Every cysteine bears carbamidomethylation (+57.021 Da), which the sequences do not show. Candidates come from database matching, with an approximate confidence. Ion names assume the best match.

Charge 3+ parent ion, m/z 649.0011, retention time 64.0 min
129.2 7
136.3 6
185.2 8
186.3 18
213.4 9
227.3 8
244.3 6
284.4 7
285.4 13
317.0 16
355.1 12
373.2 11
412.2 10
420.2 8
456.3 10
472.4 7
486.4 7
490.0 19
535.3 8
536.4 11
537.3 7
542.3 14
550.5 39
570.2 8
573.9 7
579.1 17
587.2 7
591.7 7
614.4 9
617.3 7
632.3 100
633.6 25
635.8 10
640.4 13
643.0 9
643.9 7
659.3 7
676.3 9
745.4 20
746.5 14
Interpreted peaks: 317.0 is y5^2+, 373.2 is y6^2+, 420.2 is y3, 456.3 is b4, 472.4 is b9^2+, 535.3 is y4, 550.5 is y9^2+, 579.1 is y10^2+, 614.4 is y5-H2O, 632.3 is y5, 635.8 is y11^2+, 643.0 is p-H2O^3+, 659.3 is b6-NH3, 676.3 is b6, 745.4 is y6
ID: ANVK[Carbamyl]GYLGPEQLPDCLK (prob. 0.90)
PTMs: carbamylation on K4
Formula: C85H137N23O27S
Calculated mass: 1943.9775 Da
Precursor mass error: +2.0 ppm
Share of listed intensity explained: 52%
Cleavages seen: 9 of 16
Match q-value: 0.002
Protein: Malate dehydrogenase, mitochondrial (Mdh2, P08249)
Observed mass: 1943.981 Da
Residues whose order the peaks leave open: A1-K4, G5-Y6, E10-Q11, C15-K17

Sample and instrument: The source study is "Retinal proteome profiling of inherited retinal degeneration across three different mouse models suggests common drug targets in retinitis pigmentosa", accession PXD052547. The sample material stems from Mus musculus. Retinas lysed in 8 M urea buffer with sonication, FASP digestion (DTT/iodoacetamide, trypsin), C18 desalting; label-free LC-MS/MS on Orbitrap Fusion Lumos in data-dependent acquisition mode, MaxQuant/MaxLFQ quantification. Experimental condition: material: retina; genotype: RhoP23H/WT heterozygous; health: retinitis pigmentosa model (autosomal dominant). Enzyme used for proteolysis: trypsin. Instrument: Orbitrap Fusion Lumos; fragmentation: HCD. MS2 resolution: low (0.5 m/z tolerance).